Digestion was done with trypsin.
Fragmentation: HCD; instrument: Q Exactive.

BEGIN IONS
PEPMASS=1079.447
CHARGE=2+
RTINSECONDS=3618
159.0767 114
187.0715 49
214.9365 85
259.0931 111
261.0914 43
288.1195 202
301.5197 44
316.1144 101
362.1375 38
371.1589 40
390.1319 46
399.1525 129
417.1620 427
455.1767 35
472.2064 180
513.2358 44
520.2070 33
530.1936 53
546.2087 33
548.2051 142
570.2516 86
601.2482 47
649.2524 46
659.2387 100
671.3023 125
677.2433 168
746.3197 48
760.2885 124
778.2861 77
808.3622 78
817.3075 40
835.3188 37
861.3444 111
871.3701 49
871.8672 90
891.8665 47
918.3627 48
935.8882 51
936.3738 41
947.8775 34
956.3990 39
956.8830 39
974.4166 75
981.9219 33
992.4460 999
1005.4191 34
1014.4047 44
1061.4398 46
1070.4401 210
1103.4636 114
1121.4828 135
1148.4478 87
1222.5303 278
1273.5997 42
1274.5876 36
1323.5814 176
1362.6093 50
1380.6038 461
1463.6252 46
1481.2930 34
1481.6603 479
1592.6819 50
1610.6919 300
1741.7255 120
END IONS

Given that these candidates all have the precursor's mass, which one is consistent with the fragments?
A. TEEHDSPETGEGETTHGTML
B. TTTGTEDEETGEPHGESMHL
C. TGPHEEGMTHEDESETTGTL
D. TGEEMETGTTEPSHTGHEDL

D. Matched b and y ions per candidate: 1 for A, 2 for B, 1 for C and 24 for D.

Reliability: 99%
Explained peaks: 513.24 -> y4 | 570.25 -> y5 | 671.30 -> y6 | 808.36 -> y7 | 992.45 -> y9 | 1121.48 -> y10 | 1222.53 -> y11 | 1323.58 -> y12 | 1380.60 -> y13 | 1481.66 -> y14 | 1610.69 -> y15 | 1741.73 -> y16 | 871.37 -> y16^2 | 935.89 -> y17^2 | 159.08 -> b2 | 288.12 -> b3 | 417.16 -> b4 | 548.21 -> b5 | 677.24 -> b6 | 778.29 -> b7 | 835.32 -> b8 | 936.37 -> b9 | 891.87 -> b17^2 | 956.40 -> b18^2 | 974.42 -> y9-18 | 1103.46 -> y10-18 | 1362.61 -> y13-18 | 1463.63 -> y14-18 | 1592.68 -> y15-18 | 399.15 -> b4-18 | 530.19 -> b5-18 | 659.24 -> b6-18 | 760.29 -> b7-18 | 817.31 -> b8-18 | 918.36 -> b9-18 | 1148.45 -> b11-18 | 520.21 -> a5 | 649.25 -> a6 | 1070.44 -> precursor-18^2 | 187.07 -> int GE | 259.09 -> int EE | 261.09 -> int EM | 316.11 -> int GEE | 362.14 -> int MET | 390.13 -> int EEM | 871.87 -> y16^2+i